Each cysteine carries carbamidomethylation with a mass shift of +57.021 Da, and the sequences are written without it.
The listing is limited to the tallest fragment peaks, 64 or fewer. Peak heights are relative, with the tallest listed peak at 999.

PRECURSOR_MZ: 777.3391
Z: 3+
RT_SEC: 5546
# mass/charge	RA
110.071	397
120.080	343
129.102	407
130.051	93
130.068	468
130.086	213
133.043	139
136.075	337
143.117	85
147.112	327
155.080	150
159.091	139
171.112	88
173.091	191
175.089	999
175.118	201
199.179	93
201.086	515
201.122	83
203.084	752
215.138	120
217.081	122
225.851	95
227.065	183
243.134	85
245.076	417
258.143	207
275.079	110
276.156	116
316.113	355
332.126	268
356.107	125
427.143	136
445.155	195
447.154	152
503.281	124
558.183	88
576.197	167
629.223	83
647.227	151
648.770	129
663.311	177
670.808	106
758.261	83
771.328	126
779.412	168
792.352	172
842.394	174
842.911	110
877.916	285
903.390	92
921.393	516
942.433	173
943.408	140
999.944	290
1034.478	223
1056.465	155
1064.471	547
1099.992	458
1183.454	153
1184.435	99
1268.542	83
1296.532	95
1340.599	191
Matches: no reliable match
Observed mass: 2328.995 Da

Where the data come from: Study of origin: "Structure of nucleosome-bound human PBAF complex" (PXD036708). Organism of origin: Homo sapiens. Structural study of the recombinant 13-subunit human PBAF chromatin remodeling complex bound to an in vitro acetylated nucleosome in the ADP-BeF3 state. Cross-linking mass spectrometry of the PBAF-nucleosome complex supported cryo-EM model building; the three runs are repeat injections of one cross-linked sample. Sample conditions: strain: Expi293F; material: purified recombinant PBAF complex bound to acetylated nucleosome; treatment: DSS cross-linking with ADP-BeF3. Peptides were produced with trypsin as the protease. Which instrument and fragmentation? Q Exactive and HCD.